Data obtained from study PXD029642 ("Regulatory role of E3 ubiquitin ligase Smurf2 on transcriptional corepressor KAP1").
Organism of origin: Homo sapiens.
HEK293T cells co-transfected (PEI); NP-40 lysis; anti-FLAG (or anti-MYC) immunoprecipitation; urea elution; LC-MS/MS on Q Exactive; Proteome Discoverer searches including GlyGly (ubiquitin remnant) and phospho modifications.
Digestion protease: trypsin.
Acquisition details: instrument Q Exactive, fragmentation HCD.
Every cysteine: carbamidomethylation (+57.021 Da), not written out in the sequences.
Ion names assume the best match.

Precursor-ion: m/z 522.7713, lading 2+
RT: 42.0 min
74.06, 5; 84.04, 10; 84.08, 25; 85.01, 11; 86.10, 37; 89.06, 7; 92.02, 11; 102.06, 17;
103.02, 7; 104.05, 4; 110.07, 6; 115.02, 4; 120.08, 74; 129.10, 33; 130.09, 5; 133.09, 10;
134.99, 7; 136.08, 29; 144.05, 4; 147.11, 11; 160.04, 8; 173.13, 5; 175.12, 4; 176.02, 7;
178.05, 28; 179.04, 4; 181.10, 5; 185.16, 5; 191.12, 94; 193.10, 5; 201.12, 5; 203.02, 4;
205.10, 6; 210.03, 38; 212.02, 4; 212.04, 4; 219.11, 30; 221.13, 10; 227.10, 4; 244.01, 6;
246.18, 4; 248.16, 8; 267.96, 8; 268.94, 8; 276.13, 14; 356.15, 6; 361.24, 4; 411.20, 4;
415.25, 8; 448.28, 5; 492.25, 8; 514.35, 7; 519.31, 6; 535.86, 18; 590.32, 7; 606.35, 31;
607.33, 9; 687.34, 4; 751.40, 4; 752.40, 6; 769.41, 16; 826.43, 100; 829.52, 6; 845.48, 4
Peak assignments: 147.11 -> y_1, 248.16 -> y_2, 361.24 -> y_3, 448.28 -> y_4, 519.31 -> y_5, 606.35 -> y_6, 769.41 -> y_7, 826.43 -> y_8, 219.11 -> b_2, 276.13 -> b_3, 129.10 -> y_1-H2O, 130.09 -> y_1-NH3, 751.40 -> y_7-H2O, 191.12 -> a_2, 173.13 -> int SL-CO, 201.12 -> int SL, 205.10 -> int FG, 74.06 -> imm T, 84.08 -> imm K-NH3, 86.10 -> imm L/I, 120.08 -> imm F, 136.08 -> imm Y
Candidate: AFGYSASLTK - 0.99
Elemental formula: C48H73N11O15; Theoretical neutral mass: 1043.5288 Da; Mass error: -0.7 ppm; Matched intensity: 61%; Protein: Zinc finger protein 483 (ZNF483, Q8TF39); Protein positions: 447-456; Organism: Homo sapiens; Precursor neutral mass: 1043.528 Da; Residues whose order the peaks leave open: A1-F2